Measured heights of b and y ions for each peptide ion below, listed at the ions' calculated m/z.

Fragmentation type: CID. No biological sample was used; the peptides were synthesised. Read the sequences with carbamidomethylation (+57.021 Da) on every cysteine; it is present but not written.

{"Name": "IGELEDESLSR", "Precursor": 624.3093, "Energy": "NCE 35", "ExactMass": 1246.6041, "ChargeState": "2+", "mzs": [262.151,300.155,353.672,375.235,413.239,462.267,474.735,539.257,542.282,567.767,591.310,657.309,706.337,786.352,835.379,873.384,948.463,986.468,1073.500,1077.506,1134.527], "intensities": [18,40,2,14,19,39,7,7,13,7,30,11,78,6,100,4,49,7,1,8,22], "assignment": ["y2","b3","y6++","y3","b4","y4","y8++","y9++","b5","y10++","y5","b6","y6","b7","y7","b8","y8","b9","b10","y9","y10"]}

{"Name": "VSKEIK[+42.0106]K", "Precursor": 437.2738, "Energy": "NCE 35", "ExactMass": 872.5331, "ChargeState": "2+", "mzs": [147.113,187.108,279.168,315.203,317.218,344.224,364.221,387.740,430.302,444.245,557.329,559.345,687.440,727.435,774.472], "intensities": [10,6,1,6,15,68,2,100,22,7,6,50,32,26,17], "assignment": ["y1","b2","b5++","b3","y2","y5++","b6++","y6++","y3","b4","b5","y4","y5","b6","y6"]}

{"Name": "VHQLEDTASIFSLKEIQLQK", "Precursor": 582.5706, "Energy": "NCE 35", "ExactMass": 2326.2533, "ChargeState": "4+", "mzs": [237.135,304.164,361.677,365.193,388.255,412.201,443.771,447.719,449.606,478.277,491.235,500.314,502.296,516.314,523.947,535.979,543.830,547.777,566.961,574.321,607.320,617.364,621.312,647.342,664.828,673.906,717.422,722.347,727.723,752.940,758.441,803.464,823.394,849.938,860.978,894.432,906.481,981.464], "intensities": [3,8,5,2,2,18,2,17,4,11,5,4,6,4,2,8,12,3,2,96,8,32,2,1,2,8,100,5,3,27,2,6,3,5,16,3,1,1], "assignment": ["b2","b5++","b6++","b3","y3","b7++","y7++","b8++","y11+++","b4","b9++","y8++","y13+++","y4","b14+++","y14+++","y9++","b10++","b15+++","y15+++","b5","y10++","b11++","b17+++","b12++","y11++","y12++","b6","b19+++","y13++","y6","y14++","b7","b15++","y15++","b8","b16++","b9"]}

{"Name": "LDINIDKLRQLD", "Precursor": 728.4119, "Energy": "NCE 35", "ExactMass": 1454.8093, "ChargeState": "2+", "mzs": [229.118,342.202,375.187,386.737,444.251,456.245,463.271,500.793,531.289,541.322,557.814,569.329,605.351,614.356,644.373,661.893,671.870,684.356,772.468,812.451,887.495,925.535,1000.579,1081.636,1114.621,1209.695,1227.706], "intensities": [2,7,28,1,2,22,1,8,25,18,20,17,28,100,23,32,22,91,42,5,49,10,19,55,14,2,2], "assignment": ["b2","b3","y3","y6++","y7++","b4","b8++","y8++","y4","b9++","y9++","b5","b10++","y10++","y5","b11++","y11++","b6","y6","b7","y7","b8","y8","b9","y9","b10","y10"]}

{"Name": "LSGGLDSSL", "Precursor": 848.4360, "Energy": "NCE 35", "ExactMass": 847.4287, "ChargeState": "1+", "mzs": [306.166,315.166,421.193,428.250,534.277,543.277,591.298,630.309,648.320,717.341,735.352], "intensities": [3,20,7,33,11,95,11,97,88,100,33], "assignment": ["y3","b4","y4","b5","y5","b6","y6","b7","y7","b8","y8"]}

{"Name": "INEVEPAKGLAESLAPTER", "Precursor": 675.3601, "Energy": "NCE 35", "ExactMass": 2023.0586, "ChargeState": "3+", "mzs": [228.134,251.635,343.695,357.177,387.211,441.240,451.733,456.245,487.251,502.262,526.293,561.811,573.299,585.288,626.333,636.351,686.383,720.396,726.391,753.378,761.909,773.415,784.918,834.452,881.473,898.973,902.458,925.481,938.494,955.995,973.495,1051.578,1122.615,1251.658], "intensities": [4,1,3,7,1,1,1,9,1,96,3,6,100,15,16,1,18,26,56,22,73,14,31,25,2,26,5,2,5,3,3,3,4,1], "assignment": ["b2","y4++","y6++","b3","y7++","b8++","y8++","b4","y9++","y4","b10++","b11++","y5","b5","b12++","y12++","y6","y14++","b14++","b7","b15++","y7","y15++","y16++","b8","y17++","y8","b18++","b9","y18++","y9","b10","b11","b12"]}

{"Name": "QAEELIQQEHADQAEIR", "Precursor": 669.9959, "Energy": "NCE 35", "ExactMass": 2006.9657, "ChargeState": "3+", "mzs": [288.203,329.146,417.246,488.283,571.272,598.786,603.791,616.341,639.310,662.816,684.356,719.358,731.368,775.900,796.371,802.405,840.421,860.892,904.942,939.464,940.473,1068.507,1069.516], "intensities": [24,1,2,4,2,15,3,12,2,10,1,100,9,53,2,13,30,3,53,6,8,2,1], "assignment": ["y2","b3","y3","y4","b5","y10++","b10++","y5","b11++","y11++","b6","y12++","y6","y13++","b14++","y7","y14++","b15++","y15++","y8","b8","y9","b9"]}

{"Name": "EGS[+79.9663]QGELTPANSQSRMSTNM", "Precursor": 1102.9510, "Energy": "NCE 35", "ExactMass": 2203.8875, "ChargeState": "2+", "mzs": [365.149,452.181,712.816,739.323,826.355,833.880,862.391,877.364,954.413,971.404,979.377,1028.426,1038.430,1041.445,1155.488,1226.525,1323.578,1424.626,1466.579,1537.710,1723.774], "intensities": [1,2,1,4,14,1,2,3,6,2,3,3,2,14,8,2,100,26,2,6,3], "assignment": ["y3","y4","y13++","y6","y7","y15++","y16++","b16++","y8","b18++","b9","b19++","y19++","y9","y10","y11","y12","y13","b14","y14","y16"]}

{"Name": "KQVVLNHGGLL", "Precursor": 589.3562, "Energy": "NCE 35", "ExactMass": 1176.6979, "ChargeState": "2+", "mzs": [245.186,257.161,356.229,359.229,410.245,411.745,438.756,455.298,461.279,467.267,496.288,523.809,525.309,568.382,610.331,682.425,723.415,819.484,822.483,876.505,921.552,933.526,1046.611,1049.610], "intensities": [2,3,7,3,5,1,8,11,2,29,11,100,6,11,15,4,21,14,24,2,30,3,1,24], "assignment": ["y2","b2","b3","y4","b7++","y8++","b8++","b4","y9++","b9++","y5","b10++","y10++","b5","y6","b6","y7","b7","y8","b8","y9","b9","b10","y10"]}

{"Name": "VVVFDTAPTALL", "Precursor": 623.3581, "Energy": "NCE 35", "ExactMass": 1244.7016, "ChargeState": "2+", "mzs": [199.144,245.186,298.213,316.223,417.271,445.281,514.324,560.308,585.361,661.356,686.408,732.393,801.435,829.445,930.493,948.504,1001.530,1047.572,1114.614], "intensities": [5,14,8,3,3,5,84,16,68,43,14,70,11,3,8,14,100,5,41], "assignment": ["b2","y2","b3","y3","y4","b4","y5","b5","y6","b6","y7","b7","y8","b8","b9","y9","b10","y10","b11"]}

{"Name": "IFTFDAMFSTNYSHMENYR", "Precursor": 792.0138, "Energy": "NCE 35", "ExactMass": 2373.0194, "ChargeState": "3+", "mzs": [261.160,338.182,362.207,425.187,607.256,624.303,657.780,695.340,701.296,712.308,774.830,826.380,840.351,875.869,933.383,936.399,973.449,1006.917,1057.441,1060.481,1130.975], "intensities": [5,1,3,1,2,1,4,2,12,2,19,1,10,16,25,1,1,23,100,1,4], "assignment": ["b2","y2","b3","y6++","y9++","b5","y10++","b6","y11++","y5","y12++","b7","y13++","y14++","y15++","y7","b8","y16++","y17++","b9","y18++"]}

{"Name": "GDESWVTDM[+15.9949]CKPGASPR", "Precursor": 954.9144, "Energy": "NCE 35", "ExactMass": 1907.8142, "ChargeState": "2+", "mzs": [359.204,487.262,575.210,584.315,618.279,667.813,674.278,712.410,760.853,775.326,804.369,868.890,872.441,890.353,926.404,1019.476,1134.503,1197.419,1235.551,1325.514,1334.619,1550.625,1637.657], "intensities": [6,6,6,100,3,6,10,13,6,6,13,58,19,23,6,42,16,3,39,13,13,6,6], "assignment": ["y3","y5","b5","y6","y11++","y12++","b6","y7","y13++","b7","y14++","y15++","y8","b8","y16++","y9","y10","b10","y11","b11","y12","b14","b15"]}

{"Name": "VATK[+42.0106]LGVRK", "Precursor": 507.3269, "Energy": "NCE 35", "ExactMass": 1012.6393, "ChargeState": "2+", "mzs": [147.113,171.113,272.160,303.214,371.750,402.282,422.274,434.274,442.266,457.793,459.304,555.350,572.388,612.372,711.440,742.493,843.541,867.541,914.578], "intensities": [3,7,11,14,13,9,100,12,9,51,60,10,47,3,3,19,31,25,3], "assignment": ["y1","b2","b3","y2","y6++","y3","y7++","b8++","b4","y8++","y4","b5","y5","b6","b7","y6","y7","b8","y8"]}

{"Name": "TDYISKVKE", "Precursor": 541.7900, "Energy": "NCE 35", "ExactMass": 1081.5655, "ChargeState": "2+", "mzs": [217.082,276.155,352.221,375.224,380.145,433.753,468.263,491.266,493.229,503.319,580.261,590.351,703.435,708.356,807.425,866.498,935.520,981.525], "intensities": [18,12,3,8,42,100,12,10,14,10,4,81,44,5,26,41,9,2], "assignment": ["b2","y2","y6++","y3","b3","y7++","b8++","y8++","b4","y4","b5","y5","y6","b6","b7","y7","b8","y8"]}